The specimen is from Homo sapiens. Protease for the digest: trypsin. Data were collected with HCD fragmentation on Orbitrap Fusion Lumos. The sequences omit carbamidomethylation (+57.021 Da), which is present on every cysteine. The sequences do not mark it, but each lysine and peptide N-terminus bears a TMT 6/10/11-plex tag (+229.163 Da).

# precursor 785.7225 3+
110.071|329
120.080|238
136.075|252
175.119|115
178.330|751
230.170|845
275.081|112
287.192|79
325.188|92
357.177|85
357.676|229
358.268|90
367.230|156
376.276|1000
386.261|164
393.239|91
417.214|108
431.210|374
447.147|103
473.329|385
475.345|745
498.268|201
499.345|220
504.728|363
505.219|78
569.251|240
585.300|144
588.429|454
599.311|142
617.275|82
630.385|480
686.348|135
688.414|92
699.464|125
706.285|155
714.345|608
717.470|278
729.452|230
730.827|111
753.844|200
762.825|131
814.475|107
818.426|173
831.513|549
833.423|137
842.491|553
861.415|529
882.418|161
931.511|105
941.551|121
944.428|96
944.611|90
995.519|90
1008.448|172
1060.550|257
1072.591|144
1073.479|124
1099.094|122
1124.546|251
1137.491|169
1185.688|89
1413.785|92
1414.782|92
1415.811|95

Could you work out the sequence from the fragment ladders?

Given a precursor m/z of 785.7225 and a charge of 3+, the neutral mass equals 2354.146 Da.

y-ion series, C-terminus onward, starting at 19.018 (water plus a proton):
y1 376.276: +357.258 = K(+229.16)
y2 475.345: +99.069 = V
y3 588.429: +113.084 = L/I
y4 717.470: +129.041 = E
y5 831.513: +114.043 = N
From the last y ion to the whole peptide (MH+): 1523.64 = a gap, left open

Reading the b ions from the N-terminus, with a proton (1.007) as the start:
b1 367.230: +366.223 = H with the terminal +229.16
b2 498.268: +131.038 = M
b3 585.300: +87.032 = S
b4 714.345: +129.045 = E
b5 861.415: +147.070 = F
b6 1008.448: +147.033 = M(+15.99)
b7 1137.491: +129.043 = E

b 1137.491 plus y 831.513 differs from the neutral mass plus two protons by 387.16 = a gap, left open

Sequence with mass gaps: HMSEFM(+15.99)E<387.16>NELVK. Leu and Ile weigh the same, so both are written L.

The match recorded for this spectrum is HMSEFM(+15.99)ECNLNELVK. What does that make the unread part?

- C(+57.02)NL: calculated 387.158, observed 387.16
Its calculated mass is 2354.147 Da, and the precursor gives 2354.146.

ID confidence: secure
Assigned peaks: 376.28 y1, 230.17 cleaved tag, 475.35 y2, 714.35 b4, 831.51 y5, 861.42 b5, 588.43 y3, 431.21 b5^2, 504.73 b6^2, 110.07 Imm-H, 717.47 y4, 569.25 b7^2, 120.08 Imm-F, 357.68 b4^2, 498.27 b2, 1008.45 b6, 1137.49 b7, 367.23 b1, 706.29 b9^2, 585.30 b3, 833.42 a5, 686.35 a4, 762.83 b10^2, 699.46 y4-H2O, 275.08 internal CN, 358.27 y1-H2O, 357.18 internal LNE
Likely interfering peptide: GVLMVGPPGTGK/2 at m/z 785.97, with 386.26 b2, 499.35 b3, 630.39 b4, 729.45 b5, 842.49 y7, 1185.69 y10